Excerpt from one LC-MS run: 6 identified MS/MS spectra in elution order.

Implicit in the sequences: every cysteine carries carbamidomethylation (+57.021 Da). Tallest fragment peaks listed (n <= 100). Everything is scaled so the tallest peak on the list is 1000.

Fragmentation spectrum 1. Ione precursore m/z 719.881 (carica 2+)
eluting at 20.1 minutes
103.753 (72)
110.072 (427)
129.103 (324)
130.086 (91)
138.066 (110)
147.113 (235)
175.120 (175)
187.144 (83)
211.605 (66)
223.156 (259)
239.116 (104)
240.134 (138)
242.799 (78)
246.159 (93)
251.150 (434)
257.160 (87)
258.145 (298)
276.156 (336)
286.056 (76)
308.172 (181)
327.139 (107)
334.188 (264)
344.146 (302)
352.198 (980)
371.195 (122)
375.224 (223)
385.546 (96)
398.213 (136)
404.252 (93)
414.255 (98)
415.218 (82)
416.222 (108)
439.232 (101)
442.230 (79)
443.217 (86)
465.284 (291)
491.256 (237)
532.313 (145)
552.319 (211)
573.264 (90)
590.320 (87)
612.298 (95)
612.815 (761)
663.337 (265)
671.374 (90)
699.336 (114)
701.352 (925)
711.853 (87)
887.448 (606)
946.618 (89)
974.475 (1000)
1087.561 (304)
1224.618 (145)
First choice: ITHLSPEEQKEK 0.99
Modifications: none; Calculated mass: 1437.7464 Da
Peaks accounted for: 147.113 [y1], 276.156 [y2], 404.252 [y3], 532.313 [y4], 887.448 [y7], 974.475 [y8], 1087.561 [y9], 1224.618 [y10], 612.815 [y10^2], 663.337 [y11^2], 352.198 [b3], 465.284 [b4], 552.319 [b5], 129.103 [y1-18], 130.086 [y1-17], 258.145 [y2-18], 334.188 [b3-18], 187.144 [a2], 223.156 [int. HL-28], 239.116 [int. TH], 251.150 [int. HL], 257.160 [int. QK], 439.232 [int. THLS], 612.298 [int. PEEQK], 110.072 [H immonium]

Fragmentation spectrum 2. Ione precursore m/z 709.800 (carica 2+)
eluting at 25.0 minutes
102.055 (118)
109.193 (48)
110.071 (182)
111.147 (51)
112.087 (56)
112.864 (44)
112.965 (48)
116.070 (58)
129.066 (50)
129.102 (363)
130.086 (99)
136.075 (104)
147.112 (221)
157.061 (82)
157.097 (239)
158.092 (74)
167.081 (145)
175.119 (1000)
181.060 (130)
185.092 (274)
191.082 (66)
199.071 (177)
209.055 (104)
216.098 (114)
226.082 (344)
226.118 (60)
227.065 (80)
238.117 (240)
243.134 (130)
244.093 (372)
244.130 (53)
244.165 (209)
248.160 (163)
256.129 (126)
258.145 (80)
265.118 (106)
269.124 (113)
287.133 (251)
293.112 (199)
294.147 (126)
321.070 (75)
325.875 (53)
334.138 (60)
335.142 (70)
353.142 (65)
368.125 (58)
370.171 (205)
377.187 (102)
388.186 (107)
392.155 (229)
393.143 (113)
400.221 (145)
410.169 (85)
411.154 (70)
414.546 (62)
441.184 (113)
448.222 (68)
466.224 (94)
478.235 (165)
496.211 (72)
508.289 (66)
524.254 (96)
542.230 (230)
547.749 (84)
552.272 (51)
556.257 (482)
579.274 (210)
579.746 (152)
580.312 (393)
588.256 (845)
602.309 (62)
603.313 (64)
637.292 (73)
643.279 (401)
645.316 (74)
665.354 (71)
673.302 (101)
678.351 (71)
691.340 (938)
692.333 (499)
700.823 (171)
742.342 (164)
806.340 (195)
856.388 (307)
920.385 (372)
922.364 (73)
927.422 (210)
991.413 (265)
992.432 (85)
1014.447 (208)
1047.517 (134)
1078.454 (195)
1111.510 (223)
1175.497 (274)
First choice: ENPSANYTTM[Oxidation]M[Oxidation]K 0.99
Modifications: oxidation on M10 and oxidation on M11; Calculated mass: 1417.5854 Da
Peaks accounted for: 147.112 [y1], 294.147 [y2], 441.184 [y3], 542.230 [y4], 643.279 [y5], 806.340 [y6], 920.385 [y7], 991.413 [y8], 496.211 [y8^2], 1078.454 [y9], 1175.497 [y10], 588.256 [y10^2], 244.093 [b2], 129.102 [y1-18], 130.086 [y1-17], 377.187 [y3-64], 478.235 [y4-64], 742.342 [y6-64], 856.388 [y7-64], 927.422 [y8-64], 1014.447 [y9-64], 1111.510 [y10-64], 556.257 [y10-64^2], 579.746 [y10-17^2], 226.082 [b2-18], 227.065 [b2-17], 410.169 [b4-18], 411.154 [b4-17], 102.055 [a1], 216.098 [a2], 238.117 [int. PSA-18], 256.129 [int. PSA], 370.171 [int. NPSA], 136.075 [Y immonium]

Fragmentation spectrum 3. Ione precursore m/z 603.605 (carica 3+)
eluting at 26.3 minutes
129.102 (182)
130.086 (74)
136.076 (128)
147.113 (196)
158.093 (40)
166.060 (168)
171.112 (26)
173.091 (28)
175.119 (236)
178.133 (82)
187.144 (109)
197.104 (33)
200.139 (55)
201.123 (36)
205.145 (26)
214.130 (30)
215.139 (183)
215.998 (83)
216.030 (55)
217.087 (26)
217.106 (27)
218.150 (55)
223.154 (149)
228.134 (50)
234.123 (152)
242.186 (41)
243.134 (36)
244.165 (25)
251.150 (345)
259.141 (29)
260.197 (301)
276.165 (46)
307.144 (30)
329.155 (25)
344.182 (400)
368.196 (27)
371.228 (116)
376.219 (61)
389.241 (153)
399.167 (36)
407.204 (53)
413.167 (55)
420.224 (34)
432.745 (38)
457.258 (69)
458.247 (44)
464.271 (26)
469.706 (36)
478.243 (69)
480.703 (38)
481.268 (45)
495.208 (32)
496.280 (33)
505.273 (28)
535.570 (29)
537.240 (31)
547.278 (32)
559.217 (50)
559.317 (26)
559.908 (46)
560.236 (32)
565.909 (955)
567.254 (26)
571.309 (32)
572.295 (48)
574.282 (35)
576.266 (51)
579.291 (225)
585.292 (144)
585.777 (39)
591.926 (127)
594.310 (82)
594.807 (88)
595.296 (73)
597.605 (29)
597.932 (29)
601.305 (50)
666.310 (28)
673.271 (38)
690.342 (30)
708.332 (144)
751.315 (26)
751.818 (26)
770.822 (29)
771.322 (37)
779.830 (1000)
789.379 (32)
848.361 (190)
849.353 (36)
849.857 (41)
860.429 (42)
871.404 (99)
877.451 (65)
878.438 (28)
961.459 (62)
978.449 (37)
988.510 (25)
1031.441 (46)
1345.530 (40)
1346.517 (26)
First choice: LHGRPGCCYETAMTR 0.99
Modifications: only the fixed ones; Calculated mass: 1807.7916 Da
Peaks accounted for: 175.119 [y1], 276.165 [y2], 407.204 [y3], 478.243 [y4], 579.291 [y5], 708.332 [y6], 871.404 [y7], 1345.530 [y11], 673.271 [y11^2], 751.315 [y12^2], 779.830 [y13^2], 848.361 [y14^2], 565.909 [y14^3], 251.150 [b2], 464.271 [b4], 469.706 [b8^2], 158.093 [y1-17], 259.141 [y2-17], 770.822 [y13-18^2], 771.322 [y13-17^2], 223.154 [a2], 597.605 [prec-18^3], 597.932 [prec-17^3], 136.076 [Y immonium], 751.818 [y12^2 isotope]

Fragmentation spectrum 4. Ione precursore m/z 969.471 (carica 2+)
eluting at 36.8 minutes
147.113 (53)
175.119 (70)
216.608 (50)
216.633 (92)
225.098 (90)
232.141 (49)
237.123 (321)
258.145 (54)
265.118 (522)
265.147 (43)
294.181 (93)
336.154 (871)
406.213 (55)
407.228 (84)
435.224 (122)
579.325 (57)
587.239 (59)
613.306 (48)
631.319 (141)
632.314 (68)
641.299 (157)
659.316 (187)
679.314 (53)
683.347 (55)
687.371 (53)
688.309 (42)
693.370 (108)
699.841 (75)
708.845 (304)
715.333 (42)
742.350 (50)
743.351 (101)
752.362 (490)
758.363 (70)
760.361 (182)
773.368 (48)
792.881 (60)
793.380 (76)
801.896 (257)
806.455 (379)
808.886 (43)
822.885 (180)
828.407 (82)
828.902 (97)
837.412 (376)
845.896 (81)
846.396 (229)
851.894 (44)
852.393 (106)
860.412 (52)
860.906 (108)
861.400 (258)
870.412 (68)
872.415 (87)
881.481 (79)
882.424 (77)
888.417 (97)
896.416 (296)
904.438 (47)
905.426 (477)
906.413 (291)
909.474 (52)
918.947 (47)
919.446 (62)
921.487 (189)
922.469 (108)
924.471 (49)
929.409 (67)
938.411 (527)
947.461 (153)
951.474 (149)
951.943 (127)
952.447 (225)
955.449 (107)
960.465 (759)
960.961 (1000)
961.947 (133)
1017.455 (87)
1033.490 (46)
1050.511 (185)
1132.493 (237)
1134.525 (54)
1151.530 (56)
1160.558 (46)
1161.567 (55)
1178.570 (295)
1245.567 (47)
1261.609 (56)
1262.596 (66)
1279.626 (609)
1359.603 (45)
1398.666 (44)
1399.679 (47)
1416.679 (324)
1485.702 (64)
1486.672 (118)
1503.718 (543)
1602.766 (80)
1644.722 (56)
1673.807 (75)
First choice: TYAVSHTQEDLNREFK 0.99
Modifications: none; Calculated mass: 1936.9279 Da
Peaks accounted for: 147.113 [y1], 294.181 [y2], 579.325 [y4], 693.370 [y5], 806.455 [y6], 921.487 [y7], 1050.511 [y8], 1178.570 [y9], 1279.626 [y10], 1416.679 [y11], 708.845 [y11^2], 1503.718 [y12], 752.362 [y12^2], 1602.766 [y13], 801.896 [y13^2], 1673.807 [y14], 837.412 [y14^2], 918.947 [y15^2], 265.118 [b2], 336.154 [b3], 435.224 [b4], 659.316 [b6], 760.361 [b7], 888.417 [b8], 1017.455 [b9], 1132.493 [b10], 1245.567 [b11], 1359.603 [b12], 758.363 [b13^2], 822.885 [b14^2], 896.416 [b15^2], 904.438 [y7-17], 1033.490 [y8-17], 1160.558 [y9-18], 1161.567 [y9-17], 1261.609 [y10-18], 1262.596 [y10-17], 631.319 [y10-18^2], 1398.666 [y11-18], 699.841 [y11-18^2], 1485.702 [y12-18], 1486.672 [y12-17], 743.351 [y12-18^2], 792.881 [y13-18^2], 793.380 [y13-17^2], 828.407 [y14-18^2], 828.902 [y14-17^2], 641.299 [b6-18], 742.350 [b7-18], 870.412 [b8-18], 237.123 [a2], 407.228 [a4], 960.465 [prec-18^2], 960.961 [prec-17^2], 225.098 [int. SH], 258.145 [int. AVS], 919.446 [y15^2 isotope], 1399.679 [y11-18 isotope]

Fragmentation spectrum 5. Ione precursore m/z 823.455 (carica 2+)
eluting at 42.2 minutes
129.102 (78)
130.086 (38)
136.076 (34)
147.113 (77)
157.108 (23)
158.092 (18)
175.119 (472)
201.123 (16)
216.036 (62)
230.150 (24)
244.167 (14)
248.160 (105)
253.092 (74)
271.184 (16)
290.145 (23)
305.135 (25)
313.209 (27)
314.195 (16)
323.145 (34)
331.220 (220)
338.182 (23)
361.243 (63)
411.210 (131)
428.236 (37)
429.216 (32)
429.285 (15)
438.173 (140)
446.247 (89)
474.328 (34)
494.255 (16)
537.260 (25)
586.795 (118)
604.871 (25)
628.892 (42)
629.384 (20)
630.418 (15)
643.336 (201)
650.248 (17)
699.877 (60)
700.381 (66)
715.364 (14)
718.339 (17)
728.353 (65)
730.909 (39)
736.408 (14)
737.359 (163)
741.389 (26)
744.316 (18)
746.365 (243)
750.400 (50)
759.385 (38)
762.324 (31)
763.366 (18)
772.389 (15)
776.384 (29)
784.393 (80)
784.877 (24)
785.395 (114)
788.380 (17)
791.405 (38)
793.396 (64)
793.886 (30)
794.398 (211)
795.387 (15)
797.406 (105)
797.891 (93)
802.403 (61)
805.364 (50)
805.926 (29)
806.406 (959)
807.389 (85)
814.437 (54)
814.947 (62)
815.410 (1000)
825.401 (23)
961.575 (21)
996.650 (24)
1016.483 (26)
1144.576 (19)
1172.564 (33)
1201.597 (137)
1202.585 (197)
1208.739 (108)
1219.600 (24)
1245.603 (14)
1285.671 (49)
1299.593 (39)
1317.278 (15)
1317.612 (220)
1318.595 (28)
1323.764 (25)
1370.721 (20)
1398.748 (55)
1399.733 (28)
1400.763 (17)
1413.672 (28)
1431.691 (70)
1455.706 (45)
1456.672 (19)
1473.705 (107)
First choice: GQHDPDRPIGVLLTK 0.99
Modifications: none; Calculated mass: 1644.8948 Da
Peaks accounted for: 147.113 [y1], 248.160 [y2], 361.243 [y3], 474.328 [y4], 630.418 [y6], 996.650 [y9], 1208.739 [y11], 604.871 [y11^2], 1323.764 [y12], 730.909 [y13^2], 323.145 [b3], 438.173 [b4], 650.248 [b6], 1016.483 [b9], 537.260 [b10^2], 586.795 [b11^2], 1285.671 [b12], 643.336 [b12^2], 1398.748 [b13], 699.877 [b13^2], 750.400 [b14^2], 129.102 [y1-18], 130.086 [y1-17], 230.150 [y2-18], 305.135 [b3-18], 741.389 [b14-18^2], 158.092 [a2], 814.947 [prec-17^2], 700.381 [b13^2 isotope]

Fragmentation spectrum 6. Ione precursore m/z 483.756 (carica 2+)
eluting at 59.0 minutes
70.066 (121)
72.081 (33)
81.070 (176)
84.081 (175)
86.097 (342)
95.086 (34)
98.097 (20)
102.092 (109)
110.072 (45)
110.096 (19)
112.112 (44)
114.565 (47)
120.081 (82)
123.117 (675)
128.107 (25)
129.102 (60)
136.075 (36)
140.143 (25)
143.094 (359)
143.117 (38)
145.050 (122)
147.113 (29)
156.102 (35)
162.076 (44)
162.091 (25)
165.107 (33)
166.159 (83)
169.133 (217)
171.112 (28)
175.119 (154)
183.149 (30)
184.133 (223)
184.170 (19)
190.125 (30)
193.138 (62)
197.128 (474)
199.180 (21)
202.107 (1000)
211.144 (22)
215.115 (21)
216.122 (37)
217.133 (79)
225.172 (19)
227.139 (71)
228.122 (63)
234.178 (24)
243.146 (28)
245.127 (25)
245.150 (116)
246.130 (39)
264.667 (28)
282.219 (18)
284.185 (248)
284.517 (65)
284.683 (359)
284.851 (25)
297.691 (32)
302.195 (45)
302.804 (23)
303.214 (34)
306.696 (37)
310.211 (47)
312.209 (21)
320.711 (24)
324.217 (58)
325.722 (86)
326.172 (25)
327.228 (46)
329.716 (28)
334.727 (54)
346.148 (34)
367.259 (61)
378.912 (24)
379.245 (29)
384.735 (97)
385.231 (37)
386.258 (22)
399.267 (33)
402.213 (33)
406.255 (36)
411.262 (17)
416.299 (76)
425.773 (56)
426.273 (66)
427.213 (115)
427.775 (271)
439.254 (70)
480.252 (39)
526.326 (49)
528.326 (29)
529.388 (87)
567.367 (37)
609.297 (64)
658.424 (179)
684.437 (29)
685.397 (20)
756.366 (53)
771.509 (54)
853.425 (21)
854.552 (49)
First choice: IPFESAFR 0.90
Modifications: none; Calculated mass: 965.4971 Da
Peaks accounted for: 175.119 [y1], 480.252 [y4], 609.297 [y5], 756.366 [y6], 853.425 [y7], 427.213 [y7^2], 211.144 [b2], 183.149 [a2], 70.066 [P immonium], 86.097 [L/I immonium], 120.081 [F immonium]

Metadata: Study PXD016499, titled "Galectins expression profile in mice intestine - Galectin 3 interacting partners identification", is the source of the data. The sample under study is from Mus musculus. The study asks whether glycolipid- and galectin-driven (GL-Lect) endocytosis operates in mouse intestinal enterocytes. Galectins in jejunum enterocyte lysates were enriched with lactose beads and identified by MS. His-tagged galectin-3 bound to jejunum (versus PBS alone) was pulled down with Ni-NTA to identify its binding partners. Sample details: strain: C57BL/6; material: jejunum enterocytes. Protease for the digest: trypsin. Fragmented by HCD.